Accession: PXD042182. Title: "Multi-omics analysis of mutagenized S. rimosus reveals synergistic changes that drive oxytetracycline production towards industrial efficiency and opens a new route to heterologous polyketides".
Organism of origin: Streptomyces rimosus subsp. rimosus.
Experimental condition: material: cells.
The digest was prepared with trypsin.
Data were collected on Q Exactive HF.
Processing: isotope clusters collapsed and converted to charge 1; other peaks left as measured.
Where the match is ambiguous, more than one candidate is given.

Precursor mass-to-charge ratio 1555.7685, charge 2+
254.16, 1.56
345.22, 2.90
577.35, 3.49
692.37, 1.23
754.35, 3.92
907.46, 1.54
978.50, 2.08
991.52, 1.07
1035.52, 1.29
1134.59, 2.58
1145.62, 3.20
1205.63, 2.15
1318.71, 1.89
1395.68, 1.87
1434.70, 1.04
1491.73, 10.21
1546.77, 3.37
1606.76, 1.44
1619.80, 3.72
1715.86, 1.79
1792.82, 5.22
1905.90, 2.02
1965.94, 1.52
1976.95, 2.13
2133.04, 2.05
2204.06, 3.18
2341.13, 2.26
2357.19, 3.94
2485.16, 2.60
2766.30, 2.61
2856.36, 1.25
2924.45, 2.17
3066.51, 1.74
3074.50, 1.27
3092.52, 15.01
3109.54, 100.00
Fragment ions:
577.35,y5
692.37,y6
991.52,y9
1434.70,y13
1491.73,y14
1606.76,y15
1792.82,y17
1905.90,y18
1976.95,y19
2133.04,y21
2204.06,y22
2341.13,y23
2485.16,y25
2924.45,y29
907.46,b9
978.50,b10
1035.52,b11
1134.59,b12
1205.63,b13
1318.71,b14
1619.80,b17
1546.77,p-H2O²⁺
Peptide call: ADLNLVGSHAGVAIGEDGPSQMGLEDLAAFR (confident)
Modified residues: none
Error: +2.8 ppm
Matched intensity: 29%
Bond coverage: 15 of 30
Source protein: Transketolase 2 (tktB, A0ABY3YVY9)
Position in protein: 407-437
Observed mass: 3109.522 Da